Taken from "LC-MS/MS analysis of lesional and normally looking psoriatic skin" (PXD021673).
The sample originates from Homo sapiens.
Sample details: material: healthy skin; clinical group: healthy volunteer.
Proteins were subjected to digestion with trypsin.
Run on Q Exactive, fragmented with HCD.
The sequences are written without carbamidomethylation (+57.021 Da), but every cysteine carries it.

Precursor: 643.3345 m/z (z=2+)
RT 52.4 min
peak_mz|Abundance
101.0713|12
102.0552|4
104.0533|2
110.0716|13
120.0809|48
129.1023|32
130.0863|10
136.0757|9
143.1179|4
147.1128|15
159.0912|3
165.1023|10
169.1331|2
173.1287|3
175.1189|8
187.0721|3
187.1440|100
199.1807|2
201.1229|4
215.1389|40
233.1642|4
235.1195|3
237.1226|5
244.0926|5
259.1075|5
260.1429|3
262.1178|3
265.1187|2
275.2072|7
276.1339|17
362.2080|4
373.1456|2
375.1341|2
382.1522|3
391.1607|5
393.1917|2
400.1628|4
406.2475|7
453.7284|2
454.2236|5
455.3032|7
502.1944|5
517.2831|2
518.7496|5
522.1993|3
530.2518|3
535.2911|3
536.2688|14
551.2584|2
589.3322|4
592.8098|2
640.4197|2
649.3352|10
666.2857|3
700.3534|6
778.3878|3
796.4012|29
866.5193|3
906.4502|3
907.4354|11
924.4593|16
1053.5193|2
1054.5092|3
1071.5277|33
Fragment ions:
m/z 147.1128: y1 +K
m/z 275.2072: y2 +K
m/z 406.2475: y3 +M
m/z 535.2911: y4 +E
m/z 649.3352: y5 +N
m/z 796.4012: y6 +F
m/z 924.4593: y7 +Q
m/z 1071.5277: y8 +F
m/z 536.2688: y8(2+)
m/z 592.8098: y9(2+) +L
m/z 215.1389: b2 +TL
m/z 362.2080: b3 +F
m/z 129.1023: y1-H2O
m/z 130.0863: y1-NH3
m/z 517.2831: y4-H2O
m/z 778.3878: y6-H2O
m/z 906.4502: y7-H2O
m/z 907.4354: y7-NH3
m/z 453.7284: y7-H2O(2+)
m/z 454.2236: y7-NH3(2+)
m/z 1053.5193: y8-H2O
m/z 1054.5092: y8-NH3
m/z 187.1440: a2
m/z 244.0926: internal NE
m/z 260.1429: internal MK
m/z 262.1178: internal FN
m/z 276.1339: internal FQ
m/z 375.1341: internal NEM
m/z 391.1607: internal FNE
m/z 522.1993: internal FNEM
m/z 101.0713: immonium Q
m/z 102.0552: immonium E
m/z 104.0533: immonium M
m/z 120.0809: immonium F
Putative peptide: TLFQFNEMKK [very strong]
Modified residues: none
Chemical formula: C59H92N14O16S
Theoretical neutral mass: 1284.6536 Da
Precursor error: +0.6 ppm
Bonds covered: 9 of 9
Peptide ends: one end was not made by the enzyme
Order not shown by the fragments: none